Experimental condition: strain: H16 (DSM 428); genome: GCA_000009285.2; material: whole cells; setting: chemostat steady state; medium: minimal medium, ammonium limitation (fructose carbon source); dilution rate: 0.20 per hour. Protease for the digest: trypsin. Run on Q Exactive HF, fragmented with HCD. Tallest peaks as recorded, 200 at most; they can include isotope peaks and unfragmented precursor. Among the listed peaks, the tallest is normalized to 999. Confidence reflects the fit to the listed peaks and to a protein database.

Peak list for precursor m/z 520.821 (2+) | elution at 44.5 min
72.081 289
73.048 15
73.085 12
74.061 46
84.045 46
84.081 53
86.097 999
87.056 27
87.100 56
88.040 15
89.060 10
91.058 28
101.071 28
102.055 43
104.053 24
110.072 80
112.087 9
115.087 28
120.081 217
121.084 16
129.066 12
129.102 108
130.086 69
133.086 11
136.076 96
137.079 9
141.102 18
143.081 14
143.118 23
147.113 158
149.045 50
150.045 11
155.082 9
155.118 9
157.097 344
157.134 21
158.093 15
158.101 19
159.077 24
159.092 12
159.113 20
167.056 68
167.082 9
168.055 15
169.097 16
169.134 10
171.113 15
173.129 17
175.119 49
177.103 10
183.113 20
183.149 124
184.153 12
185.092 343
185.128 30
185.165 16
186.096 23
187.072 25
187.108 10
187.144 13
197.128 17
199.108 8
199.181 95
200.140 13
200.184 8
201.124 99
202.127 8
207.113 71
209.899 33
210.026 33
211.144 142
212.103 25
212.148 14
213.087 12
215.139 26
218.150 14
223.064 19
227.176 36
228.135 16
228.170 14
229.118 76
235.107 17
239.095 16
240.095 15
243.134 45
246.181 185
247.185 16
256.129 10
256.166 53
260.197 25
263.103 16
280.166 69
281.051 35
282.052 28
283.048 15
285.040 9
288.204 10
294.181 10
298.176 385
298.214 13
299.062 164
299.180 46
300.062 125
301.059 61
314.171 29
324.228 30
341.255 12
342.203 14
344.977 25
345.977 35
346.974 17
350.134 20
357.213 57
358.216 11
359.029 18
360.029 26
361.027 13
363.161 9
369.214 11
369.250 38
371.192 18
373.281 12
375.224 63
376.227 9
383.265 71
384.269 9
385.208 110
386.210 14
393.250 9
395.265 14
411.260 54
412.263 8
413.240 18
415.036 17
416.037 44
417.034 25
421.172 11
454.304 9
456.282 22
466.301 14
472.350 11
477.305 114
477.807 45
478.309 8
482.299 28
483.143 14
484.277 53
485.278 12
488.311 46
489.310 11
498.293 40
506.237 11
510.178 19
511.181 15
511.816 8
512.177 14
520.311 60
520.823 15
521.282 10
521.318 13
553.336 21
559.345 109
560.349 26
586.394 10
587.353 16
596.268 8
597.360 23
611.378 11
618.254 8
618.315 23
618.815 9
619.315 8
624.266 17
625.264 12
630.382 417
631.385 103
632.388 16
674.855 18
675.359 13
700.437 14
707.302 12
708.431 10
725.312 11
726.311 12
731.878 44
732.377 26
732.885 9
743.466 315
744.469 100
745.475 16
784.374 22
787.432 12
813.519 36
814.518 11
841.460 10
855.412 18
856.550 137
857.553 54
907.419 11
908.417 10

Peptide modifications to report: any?
None.

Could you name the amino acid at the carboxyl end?
K, lysine.

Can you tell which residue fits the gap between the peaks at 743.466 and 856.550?
The residue matching the gap of 113.084 is leucine or isoleucine (L/I), residue mass 113.084.

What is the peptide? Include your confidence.
  SPLIAAIEVK 99%

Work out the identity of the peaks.
72.081,imm(V)
73.085,imm(V) isotope
84.045,imm(E-H2O)
84.081,imm(K-NH3)
86.097,imm(L/I)
87.100,imm(L/I) isotope
102.055,imm(E)
115.087,AA-CO internal
129.102,y1-H2O+
130.086,y1-NH3+
143.081,AA internal
147.113,y1+
157.097,a2+
157.134,IA-CO internal
158.101,a2+ isotope
167.082,b2-H2O+
183.149,PL-CO internal
184.153,PL-CO internal isotope
185.092,b2+
185.128,IA internal
186.096,b2+ isotope
199.181,LI-CO internal
200.184,LI-CO internal isotope
201.124,EV-CO internal
202.127,EV-CO internal isotope
211.144,PL internal
212.148,PL internal isotope
215.139,IE-CO internal
227.176,LI internal
228.170,y2-H2O+
229.118,EV internal
243.134,IE internal
246.181,y2+
247.185,y2+ isotope
256.166,IAA internal
280.166,b3-H2O+
298.176,b3+
298.214,LIA internal
299.180,b3+ isotope
314.171,AIE internal
324.228,PLI internal
342.203,IEV internal
357.213,y3-H2O+
358.216,y3-H2O+ isotope
369.250,LIAA internal
375.224,y3+
376.227,y3+ isotope
383.265,a4+
384.269,a4+ isotope
385.208,AAIE internal
386.210,AAIE internal isotope
393.250,b4-H2O+
395.265,PLIA internal
411.260,b4+
412.263,b4+ isotope
413.240,AIEV internal
454.304,a5+
466.301,PLIAA internal
477.305,y9++
477.807,y9++ isotope
478.309,y9++ 2nd isotope
482.299,b5+
488.311,y4+
489.310,y4+ isotope
511.816,parent-H2O++
520.823,parent++
553.336,b6+
559.345,y5+
560.349,y5+ isotope
630.382,y6+
631.385,y6+ isotope
632.388,y6+ 2nd isotope
743.466,y7+
744.469,y7+ isotope
745.475,y7+ 2nd isotope
856.550,y8+
857.553,y8+ isotope

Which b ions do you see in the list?
b2, b3, b4, b5 and b6.

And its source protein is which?
Large ribosomal subunit protein bL19 (rplS, Q0KD78), residues 82 to 91.

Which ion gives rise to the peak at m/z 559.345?
The peak at m/z 559.345 is y5+: the last 5 residues (AIEVK), charge 1+.